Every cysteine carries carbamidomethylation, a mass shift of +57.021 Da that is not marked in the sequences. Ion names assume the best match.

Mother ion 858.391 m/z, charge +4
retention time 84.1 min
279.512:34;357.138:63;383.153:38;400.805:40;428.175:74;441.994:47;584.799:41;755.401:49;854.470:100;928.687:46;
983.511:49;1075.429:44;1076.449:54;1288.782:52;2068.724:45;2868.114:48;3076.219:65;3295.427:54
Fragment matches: 755.40: y6; 854.47: y7; 983.51: y8; 584.80: y10^2; 357.14: b3; 428.18: b4; 1075.43: b19^2
Best candidate: (+42.01)-ANEAKPCPCDIGDRMDYGGLGQEVQIEHTK - tentative
Precursor neutral mass: 3429.535 Da

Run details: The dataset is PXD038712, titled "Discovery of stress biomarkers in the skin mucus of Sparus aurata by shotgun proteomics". The sample under study is from Sparus aurata. Sample conditions: material: skin mucus; treatment: hypoxia. Protein cleavage by trypsin. Mass spectrometer used: Q Exactive.